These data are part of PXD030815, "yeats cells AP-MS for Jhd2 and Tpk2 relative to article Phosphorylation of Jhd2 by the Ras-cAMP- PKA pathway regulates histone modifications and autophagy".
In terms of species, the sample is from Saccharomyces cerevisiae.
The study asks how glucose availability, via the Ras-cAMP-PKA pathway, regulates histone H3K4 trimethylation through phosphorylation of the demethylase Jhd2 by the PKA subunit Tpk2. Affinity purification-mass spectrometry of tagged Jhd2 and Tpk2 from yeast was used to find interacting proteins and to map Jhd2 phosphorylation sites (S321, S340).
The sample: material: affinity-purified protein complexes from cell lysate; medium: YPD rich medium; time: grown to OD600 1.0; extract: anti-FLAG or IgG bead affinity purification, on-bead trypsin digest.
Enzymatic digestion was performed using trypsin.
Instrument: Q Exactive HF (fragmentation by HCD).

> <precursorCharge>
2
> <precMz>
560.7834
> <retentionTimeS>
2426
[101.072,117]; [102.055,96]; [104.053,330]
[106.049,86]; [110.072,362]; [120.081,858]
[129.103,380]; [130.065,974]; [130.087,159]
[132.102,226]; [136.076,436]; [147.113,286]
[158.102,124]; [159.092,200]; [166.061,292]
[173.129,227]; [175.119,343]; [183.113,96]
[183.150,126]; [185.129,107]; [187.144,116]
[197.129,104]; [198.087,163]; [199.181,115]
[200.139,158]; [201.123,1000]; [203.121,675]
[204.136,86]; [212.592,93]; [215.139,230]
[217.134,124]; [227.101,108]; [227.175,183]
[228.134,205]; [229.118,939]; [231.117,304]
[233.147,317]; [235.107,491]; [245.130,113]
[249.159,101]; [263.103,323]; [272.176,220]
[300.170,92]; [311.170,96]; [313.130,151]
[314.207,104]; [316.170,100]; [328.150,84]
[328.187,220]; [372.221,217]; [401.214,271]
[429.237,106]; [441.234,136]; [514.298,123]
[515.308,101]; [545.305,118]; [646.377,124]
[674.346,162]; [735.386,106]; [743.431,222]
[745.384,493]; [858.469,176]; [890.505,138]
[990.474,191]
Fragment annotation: y1 +R = 175.119 | y4 +LQE = 545.305 | y5 +E = 674.346 | y6 +A = 745.384 | y7 +I = 858.469 | b2 +DF = 263.103 | a2 = 235.107 | immonium Q = 101.072 | immonium E = 102.055 | immonium F = 120.081
Hits:
  DFIAELQER (confident, 99%)
Modifications: none
Bond coverage: 5 of 8
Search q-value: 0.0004
From protein: Uncharacterized protein YLR287C (YLR287C, Q05881)
Residues: 131-139
Taxon: Saccharomyces cerevisiae